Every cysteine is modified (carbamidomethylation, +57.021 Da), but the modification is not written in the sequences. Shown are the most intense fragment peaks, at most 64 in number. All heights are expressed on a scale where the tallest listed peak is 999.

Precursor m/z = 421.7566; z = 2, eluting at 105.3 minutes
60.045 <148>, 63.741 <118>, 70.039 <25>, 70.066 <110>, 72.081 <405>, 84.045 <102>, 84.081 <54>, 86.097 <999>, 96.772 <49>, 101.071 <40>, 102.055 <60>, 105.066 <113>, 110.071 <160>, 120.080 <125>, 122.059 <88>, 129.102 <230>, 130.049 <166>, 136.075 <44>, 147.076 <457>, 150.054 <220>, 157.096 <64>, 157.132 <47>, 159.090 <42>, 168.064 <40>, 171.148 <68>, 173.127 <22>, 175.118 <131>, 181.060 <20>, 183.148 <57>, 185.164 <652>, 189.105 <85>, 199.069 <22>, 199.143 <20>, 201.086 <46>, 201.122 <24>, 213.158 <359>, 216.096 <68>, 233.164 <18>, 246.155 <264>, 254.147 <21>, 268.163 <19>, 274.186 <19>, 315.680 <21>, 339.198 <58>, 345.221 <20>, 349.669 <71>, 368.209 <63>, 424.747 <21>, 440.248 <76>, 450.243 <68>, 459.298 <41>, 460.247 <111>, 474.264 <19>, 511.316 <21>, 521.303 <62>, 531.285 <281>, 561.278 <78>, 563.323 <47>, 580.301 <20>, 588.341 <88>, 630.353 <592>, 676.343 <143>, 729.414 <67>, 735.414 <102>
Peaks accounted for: imm. V (72.081), imm. L/I (86.097), int VG-28 (129.102), int VG (157.096), int VV-28 (171.148), y1 (175.118), a2 (185.164), int VV (199.143), b2 (213.158), y2 (246.155), y6^2 (315.680), y4 (474.264), y5 (531.285), y6 (630.353), y7 (729.414)
Peptide call: IVVGIDAR (confidence 0.98)
Formula: C37H67N11O11; Monoisotopic mass: 841.5022 Da; Mass error: -4.2 ppm; Intensity explained: 53%; Bonds covered: 6 of 7; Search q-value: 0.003; Neutral mass: 841.499 Da

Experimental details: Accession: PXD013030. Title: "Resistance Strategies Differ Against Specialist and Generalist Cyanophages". Recorded for this sample: organism: Synechococcus; treatment: cyanophage infection. The protease used was trypsin. The instrument was Q Exactive, and the fragmentation method was HCD.